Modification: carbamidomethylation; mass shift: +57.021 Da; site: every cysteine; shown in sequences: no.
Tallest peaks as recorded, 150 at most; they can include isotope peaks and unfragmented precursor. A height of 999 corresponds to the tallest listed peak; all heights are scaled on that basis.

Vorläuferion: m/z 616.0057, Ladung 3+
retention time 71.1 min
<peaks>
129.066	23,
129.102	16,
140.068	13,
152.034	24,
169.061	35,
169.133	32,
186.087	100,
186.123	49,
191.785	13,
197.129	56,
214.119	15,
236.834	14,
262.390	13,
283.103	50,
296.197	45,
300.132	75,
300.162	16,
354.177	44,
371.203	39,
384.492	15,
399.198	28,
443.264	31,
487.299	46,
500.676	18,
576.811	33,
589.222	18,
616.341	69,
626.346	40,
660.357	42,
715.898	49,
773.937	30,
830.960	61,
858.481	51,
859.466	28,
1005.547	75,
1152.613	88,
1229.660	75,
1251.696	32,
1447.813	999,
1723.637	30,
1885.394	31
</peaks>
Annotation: 129.102 [y1-H2O]; 169.061 [b2-NH3]; 169.133 [int(VP-CO)]; 186.087 [b2]; 186.123 [int(NV-CO)]; 197.129 [int(VP)]; 214.119 [int(NV)]; 283.103 [b3-NH3]; 296.197 [int(VPV)]; 300.132 [b3]; 300.162 [y5-NH3^2+]; 371.203 [a4]; 399.198 [b4]; 443.264 [int(PVVF)]; 487.299 [y4]; 576.811 [y9^2+]; 626.346 [y10^2+]; 715.898 [y12-NH3^2+]; 773.937 [y13^2+]; 830.960 [y14^2+]; 858.481 [y7]; 1005.547 [y8]; 1152.613 [y9]; 1251.696 [y10]; 1447.813 [y12]
Ranked matches:
1. GQNVPVVFFNKEPSRK - secure, 99%
Modified residues: none
Theoretical neutral mass: 1844.9897 Da
Error: +3.0 ppm
Explained intensity: 82%
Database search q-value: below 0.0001
Precursor neutral mass: 1844.995 Da
Stretches of unproven order: G1-Q2, P5-V6, N10-E12, P13-K16

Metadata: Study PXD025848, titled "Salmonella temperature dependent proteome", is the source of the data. This one is from Salmonella enterica subsp. enterica serovar Typhimurium str. 14028S. Sample details: strain: 14028s (NCTC 12023); genotype: wild type; material: whole cell lysate; treatment: growth temperature 20 °C; medium: LB medium. Protein digestion was performed with trypsin. The data come from Q Exactive.